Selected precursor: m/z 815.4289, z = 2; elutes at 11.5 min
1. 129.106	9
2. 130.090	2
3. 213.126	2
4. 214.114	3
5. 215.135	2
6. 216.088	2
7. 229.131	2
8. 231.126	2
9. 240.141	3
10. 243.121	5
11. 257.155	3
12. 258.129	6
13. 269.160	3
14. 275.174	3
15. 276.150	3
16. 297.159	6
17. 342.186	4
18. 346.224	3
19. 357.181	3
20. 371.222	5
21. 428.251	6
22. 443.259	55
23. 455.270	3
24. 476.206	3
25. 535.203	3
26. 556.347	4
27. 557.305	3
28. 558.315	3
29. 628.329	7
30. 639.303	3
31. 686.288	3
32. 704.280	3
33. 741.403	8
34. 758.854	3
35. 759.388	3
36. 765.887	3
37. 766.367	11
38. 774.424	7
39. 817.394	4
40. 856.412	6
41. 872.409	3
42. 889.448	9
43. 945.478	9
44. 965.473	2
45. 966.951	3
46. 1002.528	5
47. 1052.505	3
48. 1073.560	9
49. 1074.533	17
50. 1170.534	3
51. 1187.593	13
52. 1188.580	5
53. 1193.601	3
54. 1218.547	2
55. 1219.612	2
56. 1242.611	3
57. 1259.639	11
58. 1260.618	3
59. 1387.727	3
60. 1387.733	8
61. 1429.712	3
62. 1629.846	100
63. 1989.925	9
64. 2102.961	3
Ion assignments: 1629.85: parent, 443.26: y(4), 1074.53: b(10), 1187.59: b(11), 1259.64: y(12), 889.45: y(8), 1073.56: y(10), 741.40: b(7), 628.33: b(6), 774.42: y(7), 297.16: PAQ internal, 428.25: b(4), 371.22: b(3), 1002.53: y(9), 342.19: MIP internal, 556.35: y(5), 275.17: y(2), 1242.61: y(12)-NH3, 872.41: y(8)-NH3, 1387.73: y(13)
Leading candidate: LEKGEAIDSMIPAQK
Estimated probability: 0.99
Runners-up: none close
PTMs: none
Elemental formula: C70H120N18O24S
Precursor mass error: -0.7 ppm
Share of listed intensity explained: 64%
Cleavages seen: 10 of 14
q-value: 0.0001
Organism: Dicentrarchus labrax
Measured neutral mass: 1628.843 Da
Order not shown by the fragments: L1-E2, S9-M10, P12-A13, Q14-K15

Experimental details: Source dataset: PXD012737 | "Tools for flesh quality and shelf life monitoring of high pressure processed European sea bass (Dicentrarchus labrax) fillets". The sample originates from Dicentrarchus labrax. Sample details: run type: pooled QC. Proteolytic enzyme: trypsin. Instrument used: TripleTOF 5600.